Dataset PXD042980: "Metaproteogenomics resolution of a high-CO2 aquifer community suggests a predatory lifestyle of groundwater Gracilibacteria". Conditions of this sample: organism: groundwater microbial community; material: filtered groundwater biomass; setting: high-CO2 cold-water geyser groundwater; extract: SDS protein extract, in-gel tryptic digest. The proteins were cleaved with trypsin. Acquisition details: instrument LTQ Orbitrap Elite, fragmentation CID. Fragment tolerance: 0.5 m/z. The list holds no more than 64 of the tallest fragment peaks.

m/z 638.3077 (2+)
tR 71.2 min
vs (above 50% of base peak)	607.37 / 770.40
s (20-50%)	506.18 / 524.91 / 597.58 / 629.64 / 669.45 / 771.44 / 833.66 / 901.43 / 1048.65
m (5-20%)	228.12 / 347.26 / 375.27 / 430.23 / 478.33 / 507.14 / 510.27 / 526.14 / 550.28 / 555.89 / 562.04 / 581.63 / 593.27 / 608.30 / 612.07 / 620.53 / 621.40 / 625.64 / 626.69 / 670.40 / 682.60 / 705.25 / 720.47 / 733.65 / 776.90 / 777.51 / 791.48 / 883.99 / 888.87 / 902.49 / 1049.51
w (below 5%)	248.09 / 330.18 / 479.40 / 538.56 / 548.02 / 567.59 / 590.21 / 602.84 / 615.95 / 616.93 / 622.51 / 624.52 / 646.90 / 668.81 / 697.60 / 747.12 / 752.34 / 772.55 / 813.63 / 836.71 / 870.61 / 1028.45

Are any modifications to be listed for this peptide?
No.

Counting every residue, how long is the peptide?
11 residues long.

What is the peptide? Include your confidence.
GGIFMYPFDTK
Reliability: 99%

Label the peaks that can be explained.
b3 at 228.12, y2 at 248.09, a4 at 347.26, b4 at 375.27, a5 at 478.33, b5 at 506.18, b5 M+1 at 507.14, y4 at 510.27, y8^2+ at 524.91, y5 at 607.37, y5 M+1 at 608.30, p-H2O^2+ at 629.64, b6 at 669.45, b6 M+1 at 670.40, y6-H2O at 752.34, y6 at 770.40, y6 M+1 at 771.44, y7 at 901.43, y7 M+1 at 902.49, b9 at 1028.45, y8 at 1048.65, y8 M+1 at 1049.51

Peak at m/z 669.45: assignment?
For m/z 669.45, the assignment is b6: the first 6 residues (GGIFMY), charge 1+.

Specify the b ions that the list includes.
b3, b4, b5, b6 and b9.

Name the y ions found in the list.
y2, y4, y5, y6, y7 and y8.